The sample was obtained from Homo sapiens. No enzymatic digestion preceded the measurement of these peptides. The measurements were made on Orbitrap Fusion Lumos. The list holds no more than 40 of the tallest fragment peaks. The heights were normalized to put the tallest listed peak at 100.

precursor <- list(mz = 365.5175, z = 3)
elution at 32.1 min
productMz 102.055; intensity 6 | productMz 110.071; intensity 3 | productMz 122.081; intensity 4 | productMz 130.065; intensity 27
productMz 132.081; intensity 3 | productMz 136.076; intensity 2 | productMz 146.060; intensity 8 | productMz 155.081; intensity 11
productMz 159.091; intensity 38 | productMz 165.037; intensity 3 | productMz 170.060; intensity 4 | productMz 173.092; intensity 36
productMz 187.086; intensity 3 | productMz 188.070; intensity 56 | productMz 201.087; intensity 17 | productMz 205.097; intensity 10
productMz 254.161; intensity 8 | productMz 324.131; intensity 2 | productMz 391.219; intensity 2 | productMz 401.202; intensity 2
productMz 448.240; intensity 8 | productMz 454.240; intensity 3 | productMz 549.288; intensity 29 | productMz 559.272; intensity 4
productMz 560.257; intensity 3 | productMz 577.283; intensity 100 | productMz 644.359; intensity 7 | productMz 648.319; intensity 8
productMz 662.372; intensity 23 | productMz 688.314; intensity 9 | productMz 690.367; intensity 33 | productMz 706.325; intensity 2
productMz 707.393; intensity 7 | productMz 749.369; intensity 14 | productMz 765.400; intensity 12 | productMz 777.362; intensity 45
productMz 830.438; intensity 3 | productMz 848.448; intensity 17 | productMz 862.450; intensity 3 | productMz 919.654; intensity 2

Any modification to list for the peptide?
Negative.

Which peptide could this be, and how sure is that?
AEPRHGELW
Assignment confidence: confident, 99%

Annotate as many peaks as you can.
205.097 y1, 201.087 b2, 454.240 b4, 648.319 b6, 777.362 b7, 187.086 y1-H2O, 173.092 a2, 749.369 a7, 324.131 internal-HGE, 391.219 internal-PRH, 448.240 internal-PRHG, 577.283 internal-PRHGE, 690.367 internal-PRHGEL, 102.055 immonium E, 110.071 immonium H, 159.091 immonium W

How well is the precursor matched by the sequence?
The deviation from the calculated m/z of 365.5174 is +0.2 ppm.

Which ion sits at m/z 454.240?
At m/z 454.240: b4, corresponding to the first 4 residues (AEPR), charge 1+.

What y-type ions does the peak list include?
y1.

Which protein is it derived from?
Pre-mRNA-processing factor 6 (PRPF6, O94906), residues 904 to 912.